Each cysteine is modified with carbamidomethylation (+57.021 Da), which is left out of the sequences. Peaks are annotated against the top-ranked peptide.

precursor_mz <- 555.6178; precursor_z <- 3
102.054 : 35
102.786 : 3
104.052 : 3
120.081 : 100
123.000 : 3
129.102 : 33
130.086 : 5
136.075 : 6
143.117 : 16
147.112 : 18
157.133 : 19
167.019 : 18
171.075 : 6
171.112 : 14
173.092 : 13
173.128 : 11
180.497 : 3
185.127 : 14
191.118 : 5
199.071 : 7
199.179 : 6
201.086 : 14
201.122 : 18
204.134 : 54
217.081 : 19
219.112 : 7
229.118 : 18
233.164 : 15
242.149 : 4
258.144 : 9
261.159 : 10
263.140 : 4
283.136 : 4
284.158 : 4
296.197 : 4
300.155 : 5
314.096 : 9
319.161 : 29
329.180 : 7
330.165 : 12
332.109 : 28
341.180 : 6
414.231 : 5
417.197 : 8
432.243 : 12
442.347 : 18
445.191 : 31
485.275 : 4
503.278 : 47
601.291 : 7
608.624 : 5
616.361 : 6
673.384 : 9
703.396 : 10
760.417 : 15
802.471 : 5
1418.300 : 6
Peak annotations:
147.112: y1 +K
204.134: y2 +G
319.161: y3 +D
432.243: y4 +L
503.278: y5 +A
616.361: y6 +I
673.384: y7 +G
760.417: y8 +S
229.118: b2 +ID
330.165: b3 +T
445.191: b4 +D
129.102: y1-H2O
130.086: y1-NH3
414.231: y4-H2O
485.275: y5-H2O
201.122: a2
417.197: a4
143.117: internal GI-CO
157.133: internal IA-CO
171.112: internal GI
173.092: internal AE-CO
185.127: internal IA
191.118: internal FA-CO
199.071: internal DT-H2O
201.086: internal AE
217.081: internal DT
219.112: internal FA
233.164: internal LF-CO
242.149: internal GIA
258.144: internal SGI
261.159: internal LF
300.155: internal ALD
314.096: internal DTD-H2O
329.180: internal SGIA
332.109: internal DTD
102.054: Imm-E
120.081: Imm-F
Possible identities: {"IDTDLFAESGIALDGK": 0.99}
Molecular formula: C73H117N17O27; Intensity explained: 84%; Protein: 4Fe-4S ferredoxin-type domain-containing protein (HMPREF9195_02062, A0AA87TFS3); Residues: 775-790; Measured neutral mass: 1663.832 Da; Order not fixed by the main ion series: I1-D2, L5-E8

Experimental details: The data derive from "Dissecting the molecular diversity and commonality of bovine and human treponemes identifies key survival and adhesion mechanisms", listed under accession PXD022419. The sample: material: cell pellet. The protein sample was treated with trypsin for digestion. The mass spectrometer used for acquisition was Q Exactive.